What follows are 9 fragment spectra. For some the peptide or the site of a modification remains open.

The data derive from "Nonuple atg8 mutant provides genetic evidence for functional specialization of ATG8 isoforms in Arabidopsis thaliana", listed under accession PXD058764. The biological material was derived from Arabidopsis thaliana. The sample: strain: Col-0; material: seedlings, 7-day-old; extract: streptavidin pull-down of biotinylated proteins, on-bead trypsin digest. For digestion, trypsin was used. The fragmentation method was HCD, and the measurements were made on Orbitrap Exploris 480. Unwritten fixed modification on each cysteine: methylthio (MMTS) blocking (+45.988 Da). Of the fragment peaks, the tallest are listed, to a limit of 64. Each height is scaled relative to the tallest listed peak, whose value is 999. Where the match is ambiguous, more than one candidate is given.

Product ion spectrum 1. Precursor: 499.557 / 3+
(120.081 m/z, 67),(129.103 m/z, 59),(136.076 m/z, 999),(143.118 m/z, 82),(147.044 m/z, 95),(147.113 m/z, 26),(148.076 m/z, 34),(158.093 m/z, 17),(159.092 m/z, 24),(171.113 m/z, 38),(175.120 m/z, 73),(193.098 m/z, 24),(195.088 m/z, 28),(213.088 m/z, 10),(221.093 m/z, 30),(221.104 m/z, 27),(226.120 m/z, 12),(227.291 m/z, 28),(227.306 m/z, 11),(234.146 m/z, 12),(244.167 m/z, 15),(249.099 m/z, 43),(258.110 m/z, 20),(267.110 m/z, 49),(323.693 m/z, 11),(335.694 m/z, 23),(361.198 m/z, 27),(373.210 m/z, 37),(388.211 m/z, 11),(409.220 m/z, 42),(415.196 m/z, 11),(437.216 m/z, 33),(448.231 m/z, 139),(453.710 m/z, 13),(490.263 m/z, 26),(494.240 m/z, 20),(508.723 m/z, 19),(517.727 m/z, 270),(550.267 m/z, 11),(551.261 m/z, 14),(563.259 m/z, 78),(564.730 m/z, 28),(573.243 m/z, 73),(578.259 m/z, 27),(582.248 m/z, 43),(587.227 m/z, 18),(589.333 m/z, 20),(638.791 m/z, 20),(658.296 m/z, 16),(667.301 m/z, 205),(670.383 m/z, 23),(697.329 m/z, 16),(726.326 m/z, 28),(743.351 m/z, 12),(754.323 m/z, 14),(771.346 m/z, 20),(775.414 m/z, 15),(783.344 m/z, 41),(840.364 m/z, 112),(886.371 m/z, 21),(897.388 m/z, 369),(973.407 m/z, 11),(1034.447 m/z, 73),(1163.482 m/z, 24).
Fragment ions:
ion	m/z
y1	175.12
y2	361.20
y3	448.23
y4	563.26
y5	726.33
y6	783.34
y7	840.36
y8	897.39
y9	1034.45
y9++	517.73
y10	1163.48
y10++	582.25
y11++	638.79
y12++	667.30
b2	221.09
b8	771.35
y1-NH3	158.09
y9-H2O++	508.72
y10-H2O++	573.24
y12-H2O++	658.30
a2	193.10
a8	743.35
int GI-CO	143.12
int GI	171.11
int HG	195.09
int EH-H2O	249.10
int EH	267.11
int GIEH	437.22
imm(Y)	136.08
imm(W)	159.09
Rank 1: YGIEHGGGYDSWR
ID confidence: confident, 99%
Bond coverage: 12 of 12
Measured neutral mass: 1495.649 Da

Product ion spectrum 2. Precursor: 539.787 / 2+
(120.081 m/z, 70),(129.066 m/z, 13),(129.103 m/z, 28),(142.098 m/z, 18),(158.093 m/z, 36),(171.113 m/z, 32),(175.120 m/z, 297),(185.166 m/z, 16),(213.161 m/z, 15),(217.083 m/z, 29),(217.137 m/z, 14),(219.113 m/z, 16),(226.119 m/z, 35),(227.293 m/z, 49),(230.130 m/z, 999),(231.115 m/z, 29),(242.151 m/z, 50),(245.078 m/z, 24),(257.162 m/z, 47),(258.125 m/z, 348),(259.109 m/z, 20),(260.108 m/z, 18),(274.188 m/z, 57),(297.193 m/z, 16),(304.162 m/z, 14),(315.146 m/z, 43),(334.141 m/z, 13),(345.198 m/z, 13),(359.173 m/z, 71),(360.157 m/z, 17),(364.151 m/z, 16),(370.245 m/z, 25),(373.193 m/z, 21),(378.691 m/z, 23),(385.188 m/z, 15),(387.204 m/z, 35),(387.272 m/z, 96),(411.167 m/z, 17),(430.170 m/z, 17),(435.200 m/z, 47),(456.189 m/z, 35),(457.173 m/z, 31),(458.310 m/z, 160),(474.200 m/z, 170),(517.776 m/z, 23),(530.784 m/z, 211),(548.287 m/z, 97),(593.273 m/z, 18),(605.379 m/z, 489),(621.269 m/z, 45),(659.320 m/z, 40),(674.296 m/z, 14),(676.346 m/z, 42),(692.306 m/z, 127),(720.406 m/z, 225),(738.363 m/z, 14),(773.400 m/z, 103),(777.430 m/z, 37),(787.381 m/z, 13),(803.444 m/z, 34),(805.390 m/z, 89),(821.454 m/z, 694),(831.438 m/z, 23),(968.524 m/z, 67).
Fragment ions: nothing assigned
Rank 1: none found
Measured neutral mass: 1077.559 Da

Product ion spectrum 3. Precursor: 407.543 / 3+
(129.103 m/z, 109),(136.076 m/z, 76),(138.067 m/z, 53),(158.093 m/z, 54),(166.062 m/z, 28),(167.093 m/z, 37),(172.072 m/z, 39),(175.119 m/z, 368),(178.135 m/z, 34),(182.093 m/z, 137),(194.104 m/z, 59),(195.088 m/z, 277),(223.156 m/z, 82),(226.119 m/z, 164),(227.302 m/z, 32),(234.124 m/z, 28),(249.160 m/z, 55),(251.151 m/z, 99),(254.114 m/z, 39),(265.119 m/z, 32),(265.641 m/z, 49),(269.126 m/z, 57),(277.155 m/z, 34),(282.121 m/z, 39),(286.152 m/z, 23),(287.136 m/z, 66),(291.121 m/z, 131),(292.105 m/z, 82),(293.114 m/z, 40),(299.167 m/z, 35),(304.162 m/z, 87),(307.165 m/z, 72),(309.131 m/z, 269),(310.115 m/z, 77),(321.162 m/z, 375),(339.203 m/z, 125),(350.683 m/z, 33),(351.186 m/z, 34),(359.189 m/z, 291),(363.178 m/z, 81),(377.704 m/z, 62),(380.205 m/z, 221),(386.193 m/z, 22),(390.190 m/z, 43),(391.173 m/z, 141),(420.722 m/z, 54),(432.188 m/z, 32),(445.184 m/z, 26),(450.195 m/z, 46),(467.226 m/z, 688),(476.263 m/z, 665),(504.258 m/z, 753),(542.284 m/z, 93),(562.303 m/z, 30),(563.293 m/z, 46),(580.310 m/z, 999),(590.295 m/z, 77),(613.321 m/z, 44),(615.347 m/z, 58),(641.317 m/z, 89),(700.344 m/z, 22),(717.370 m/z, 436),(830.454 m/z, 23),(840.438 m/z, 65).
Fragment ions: nothing assigned
Rank 1: no peptide assigned
Measured neutral mass: 1219.607 Da

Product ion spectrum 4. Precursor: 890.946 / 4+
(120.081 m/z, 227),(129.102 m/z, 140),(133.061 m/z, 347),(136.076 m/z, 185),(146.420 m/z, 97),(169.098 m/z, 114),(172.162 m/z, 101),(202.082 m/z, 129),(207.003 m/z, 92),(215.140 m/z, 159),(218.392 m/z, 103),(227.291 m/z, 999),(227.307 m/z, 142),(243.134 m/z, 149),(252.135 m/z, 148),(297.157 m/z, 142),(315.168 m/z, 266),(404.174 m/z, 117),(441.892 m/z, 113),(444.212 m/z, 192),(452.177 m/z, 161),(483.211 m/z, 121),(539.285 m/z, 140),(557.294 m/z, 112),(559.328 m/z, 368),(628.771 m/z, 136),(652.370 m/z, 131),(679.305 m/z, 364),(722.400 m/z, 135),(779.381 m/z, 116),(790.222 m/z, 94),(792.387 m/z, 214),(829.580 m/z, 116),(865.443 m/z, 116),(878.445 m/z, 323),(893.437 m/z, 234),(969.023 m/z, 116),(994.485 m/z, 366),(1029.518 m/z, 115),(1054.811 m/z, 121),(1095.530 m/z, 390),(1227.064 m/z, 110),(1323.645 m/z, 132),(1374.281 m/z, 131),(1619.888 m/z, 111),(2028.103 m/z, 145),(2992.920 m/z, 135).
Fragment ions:
ion	m/z
y3	452.18
y5	679.31
y6	792.39
y7	893.44
y8	994.49
y9	1095.53
y11	1323.65
b2	202.08
b3	315.17
b4	444.21
b5	557.29
b3-H2O	297.16
b5-H2O	539.29
b6-H2O	652.37
Rank 1: NSIELLSTVLSSSPQHDALQDDLTTTLVQQCR selected as M+2
ID confidence: probable, 90%
Bond coverage: 11 of 31
Measured neutral mass: 3559.755 Da (M+2 peak)

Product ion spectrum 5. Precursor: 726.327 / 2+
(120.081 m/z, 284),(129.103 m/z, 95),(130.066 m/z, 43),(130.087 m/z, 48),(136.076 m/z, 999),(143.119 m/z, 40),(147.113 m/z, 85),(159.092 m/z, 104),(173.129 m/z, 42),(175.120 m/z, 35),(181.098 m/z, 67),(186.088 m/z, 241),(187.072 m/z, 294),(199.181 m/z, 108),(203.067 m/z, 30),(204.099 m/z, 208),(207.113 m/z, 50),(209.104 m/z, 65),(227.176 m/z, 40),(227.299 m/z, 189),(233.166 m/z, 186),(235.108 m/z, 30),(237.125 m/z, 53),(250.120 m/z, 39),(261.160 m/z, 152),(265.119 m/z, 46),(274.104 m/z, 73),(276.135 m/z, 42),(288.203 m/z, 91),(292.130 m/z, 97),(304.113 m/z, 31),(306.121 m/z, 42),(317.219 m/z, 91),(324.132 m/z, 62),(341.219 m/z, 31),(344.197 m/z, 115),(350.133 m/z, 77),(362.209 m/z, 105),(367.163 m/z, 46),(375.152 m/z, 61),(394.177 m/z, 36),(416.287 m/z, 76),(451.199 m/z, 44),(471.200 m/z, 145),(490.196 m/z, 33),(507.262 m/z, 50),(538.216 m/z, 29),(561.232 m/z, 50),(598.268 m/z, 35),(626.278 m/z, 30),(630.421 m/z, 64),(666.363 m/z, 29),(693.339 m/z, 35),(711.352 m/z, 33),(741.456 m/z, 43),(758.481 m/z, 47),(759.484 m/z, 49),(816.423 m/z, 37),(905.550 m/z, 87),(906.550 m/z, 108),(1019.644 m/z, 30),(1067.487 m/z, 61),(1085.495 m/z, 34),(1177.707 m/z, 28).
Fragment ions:
ion	m/z
y2	204.10
y3	367.16
b2	261.16
b3	362.21
b5	711.35
b9	1085.50
y2-H2O	186.09
y2-NH3	187.07
y3-NH3	350.13
b3-H2O	344.20
b4-H2O	507.26
b5-H2O	693.34
b9-H2O	1067.49
a2	233.17
int SD	203.07
int AY-CO	207.11
int AY	235.11
int TY-CO	237.13
int TY	265.12
int SDA	274.10
int YQ	292.13
int TSD	304.11
int TSDA	375.15
int TYW	451.20
int WTSD	490.20
int FTYW	598.27
imm(F)	120.08
imm(Y)	136.08
imm(W)	159.09
Rank 1: LFTYWTSDAYQG
ID confidence: probable, 90%
Bond coverage: 5 of 11
Measured neutral mass: 1450.639 Da

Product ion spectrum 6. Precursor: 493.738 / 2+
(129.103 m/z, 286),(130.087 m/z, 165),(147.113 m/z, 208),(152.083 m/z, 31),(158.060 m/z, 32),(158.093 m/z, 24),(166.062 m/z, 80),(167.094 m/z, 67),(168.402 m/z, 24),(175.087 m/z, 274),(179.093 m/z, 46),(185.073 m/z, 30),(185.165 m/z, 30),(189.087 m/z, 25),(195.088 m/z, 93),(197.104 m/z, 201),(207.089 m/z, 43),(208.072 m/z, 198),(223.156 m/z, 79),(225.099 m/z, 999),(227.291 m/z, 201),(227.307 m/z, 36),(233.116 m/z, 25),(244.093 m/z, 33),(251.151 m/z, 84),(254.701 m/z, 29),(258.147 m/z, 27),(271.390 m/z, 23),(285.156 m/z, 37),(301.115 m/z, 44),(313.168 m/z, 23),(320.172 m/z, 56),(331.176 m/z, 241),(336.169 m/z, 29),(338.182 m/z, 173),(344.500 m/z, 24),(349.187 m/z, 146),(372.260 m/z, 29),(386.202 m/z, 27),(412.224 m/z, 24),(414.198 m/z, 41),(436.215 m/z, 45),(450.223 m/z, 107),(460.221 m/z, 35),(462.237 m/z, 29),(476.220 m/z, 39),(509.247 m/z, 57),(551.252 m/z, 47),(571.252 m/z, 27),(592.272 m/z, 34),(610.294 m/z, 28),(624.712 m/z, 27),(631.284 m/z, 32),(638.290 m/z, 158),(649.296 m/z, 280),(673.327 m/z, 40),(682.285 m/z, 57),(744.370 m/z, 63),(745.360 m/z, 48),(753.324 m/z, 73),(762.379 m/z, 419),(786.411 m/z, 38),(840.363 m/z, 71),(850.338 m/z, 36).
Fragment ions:
ion	m/z
y1	147.11
y2	349.19
y4	592.27
y5	649.30
y6	762.38
y7++	450.22
b2	225.10
b3	338.18
b5	509.25
b6	638.29
b7	840.36
y1-H2O	129.10
y1-NH3	130.09
y2-H2O	331.18
y3-H2O	460.22
y5-H2O	631.28
y6-H2O	744.37
b2-H2O	207.09
b3-H2O	320.17
a2	197.10
a6	610.29
int HL-CO	223.16
int NE	244.09
int HL	251.15
int LGN	285.16
int GNE	301.12
int LGNE	414.20
Rank 1: SHLGNEW[+15.9949]K
ID confidence: probable, 90%
Bond coverage: 7 of 7
Measured neutral mass: 985.461 Da

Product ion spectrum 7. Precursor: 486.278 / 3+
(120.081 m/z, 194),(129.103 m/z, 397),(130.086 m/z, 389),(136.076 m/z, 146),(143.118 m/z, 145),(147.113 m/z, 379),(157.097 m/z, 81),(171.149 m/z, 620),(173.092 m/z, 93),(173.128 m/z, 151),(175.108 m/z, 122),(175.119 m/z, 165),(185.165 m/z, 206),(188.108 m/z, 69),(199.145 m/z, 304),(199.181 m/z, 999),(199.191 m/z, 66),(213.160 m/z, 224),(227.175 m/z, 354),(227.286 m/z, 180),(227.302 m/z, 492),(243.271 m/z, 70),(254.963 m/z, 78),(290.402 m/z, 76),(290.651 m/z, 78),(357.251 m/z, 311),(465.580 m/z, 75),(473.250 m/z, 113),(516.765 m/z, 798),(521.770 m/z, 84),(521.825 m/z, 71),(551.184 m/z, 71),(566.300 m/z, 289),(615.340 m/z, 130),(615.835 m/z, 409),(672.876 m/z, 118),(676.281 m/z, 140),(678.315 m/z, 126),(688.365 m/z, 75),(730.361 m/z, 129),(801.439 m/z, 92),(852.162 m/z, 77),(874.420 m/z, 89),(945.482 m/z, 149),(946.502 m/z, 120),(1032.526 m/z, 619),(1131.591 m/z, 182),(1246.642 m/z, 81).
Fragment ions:
ion	m/z
y1	147.11
y3	357.25
y5	615.34
y6	730.36
y8	945.48
y8++	473.25
y9	1032.53
y9++	516.77
y10	1131.59
y10++	566.30
y11++	615.84
b2	227.18
y1-H2O	129.10
y1-NH3	130.09
a2	199.18
int VV-CO	171.15
int LV-CO	185.17
int VV	199.15
int LV	213.16
Rank 1: LLVVSSKDEEPIK
ID confidence: confident, 99%
Bond coverage: 8 of 12
Measured neutral mass: 1455.812 Da

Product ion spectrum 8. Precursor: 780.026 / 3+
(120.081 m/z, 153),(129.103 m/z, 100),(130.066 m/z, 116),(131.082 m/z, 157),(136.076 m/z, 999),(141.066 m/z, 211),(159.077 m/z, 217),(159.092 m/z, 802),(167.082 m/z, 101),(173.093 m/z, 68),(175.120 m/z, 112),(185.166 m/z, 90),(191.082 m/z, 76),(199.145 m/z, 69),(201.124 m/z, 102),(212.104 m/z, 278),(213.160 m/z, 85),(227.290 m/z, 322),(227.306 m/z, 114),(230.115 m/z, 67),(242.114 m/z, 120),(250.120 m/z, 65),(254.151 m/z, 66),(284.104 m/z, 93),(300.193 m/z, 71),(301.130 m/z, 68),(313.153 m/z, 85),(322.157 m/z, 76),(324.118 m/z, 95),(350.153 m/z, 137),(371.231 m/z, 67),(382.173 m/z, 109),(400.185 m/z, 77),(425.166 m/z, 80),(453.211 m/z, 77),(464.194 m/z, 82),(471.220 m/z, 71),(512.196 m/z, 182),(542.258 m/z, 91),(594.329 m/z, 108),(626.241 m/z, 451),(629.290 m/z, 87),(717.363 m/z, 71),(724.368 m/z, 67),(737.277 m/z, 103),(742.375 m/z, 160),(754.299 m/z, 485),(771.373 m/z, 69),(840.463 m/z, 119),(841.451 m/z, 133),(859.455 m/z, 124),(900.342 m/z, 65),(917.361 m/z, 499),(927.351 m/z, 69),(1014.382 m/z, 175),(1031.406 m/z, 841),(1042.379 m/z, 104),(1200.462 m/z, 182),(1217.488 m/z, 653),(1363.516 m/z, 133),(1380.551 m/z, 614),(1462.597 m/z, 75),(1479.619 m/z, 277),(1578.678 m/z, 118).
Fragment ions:
ion	m/z
y1	175.12
y2	324.12
y3	425.17
y4	512.20
y5	626.24
y6	754.30
y7	917.36
y8	1031.41
y9	1217.49
y10	1380.55
y11	1479.62
y12	1578.68
b2	159.08
b3	230.12
b10	859.46
y6-NH3	737.28
y7-NH3	900.34
y8-NH3	1014.38
y9-NH3	1200.46
y10-NH3	1363.52
y11-NH3	1462.60
b2-H2O	141.07
b3-H2O	212.10
b5-H2O	400.19
b6-H2O	471.22
b7-H2O	542.26
b8-H2O	629.29
b9-H2O	742.38
b10-H2O	841.45
a2	131.08
int TA	173.09
int IV-CO	185.17
int VV	199.15
int SI	201.12
int IV	213.16
int SIV	300.19
int WN	301.13
int YW-CO	322.16
int YW	350.15
int ASIV	371.23
int YWN	464.19
imm(Y)	136.08
imm(W)	159.09
Rank 1: GTASTAASIVVYWNYQNSTCR
ID confidence: confident, 99%
Bond coverage: 14 of 20
Measured neutral mass: 2337.056 Da

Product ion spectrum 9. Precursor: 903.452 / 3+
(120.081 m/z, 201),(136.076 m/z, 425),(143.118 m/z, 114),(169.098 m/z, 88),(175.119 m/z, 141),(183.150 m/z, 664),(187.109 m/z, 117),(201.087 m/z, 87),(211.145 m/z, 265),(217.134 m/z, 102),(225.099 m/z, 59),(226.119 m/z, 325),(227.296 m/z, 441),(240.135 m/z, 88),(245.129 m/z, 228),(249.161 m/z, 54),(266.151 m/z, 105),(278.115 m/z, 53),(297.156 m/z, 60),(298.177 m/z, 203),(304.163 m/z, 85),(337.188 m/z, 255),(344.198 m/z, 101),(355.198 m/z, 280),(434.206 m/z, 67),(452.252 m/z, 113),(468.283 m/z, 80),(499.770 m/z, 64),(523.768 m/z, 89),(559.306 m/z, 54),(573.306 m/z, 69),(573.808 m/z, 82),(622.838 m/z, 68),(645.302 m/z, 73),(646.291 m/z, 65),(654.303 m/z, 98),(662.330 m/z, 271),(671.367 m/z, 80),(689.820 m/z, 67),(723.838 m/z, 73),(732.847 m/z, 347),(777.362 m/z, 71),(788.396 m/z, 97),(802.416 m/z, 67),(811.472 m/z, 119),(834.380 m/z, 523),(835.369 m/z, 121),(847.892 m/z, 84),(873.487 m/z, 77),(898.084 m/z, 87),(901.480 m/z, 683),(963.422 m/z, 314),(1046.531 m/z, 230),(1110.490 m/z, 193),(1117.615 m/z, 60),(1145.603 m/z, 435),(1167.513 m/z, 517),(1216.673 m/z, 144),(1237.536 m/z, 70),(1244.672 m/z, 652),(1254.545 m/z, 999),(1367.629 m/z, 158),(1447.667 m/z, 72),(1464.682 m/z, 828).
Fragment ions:
ion	m/z
y1	175.12
y2	304.16
y5	662.33
y6	777.36
y7	834.38
y8	963.42
y9	1110.49
y10	1167.51
y11	1254.55
y12	1367.63
y13	1464.68
y13++	732.85
b4	434.21
b6	646.29
b7	788.40
b8	901.48
b9++	499.77
b10	1145.60
b10++	573.31
b11	1244.67
b11++	622.84
b12++	671.37
y5-NH3	645.30
y13-NH3	1447.67
y13-H2O++	723.84
a8	873.49
a10	1117.62
a11	1216.67
int IP-CO	183.15
int IP	211.15
int PF-CO	217.13
int PF	245.13
int YN	278.12
int PIS	298.18
int PFV	344.20
int PDK[+14.0157]	355.20
int PDK[+14.0157]I	468.28
imm(F)	120.08
imm(Y)	136.08
b10++ M+1	573.81
Rank 1: VGYNPDK[+14.0157]IPFVPISGFEGDNMIER
ID confidence: likely, 70%
Alternatives: VGYNPD[+14.0157]KIPFVPISGFEGDNMIER - unlikely, 20%
Measured neutral mass: 2707.334 Da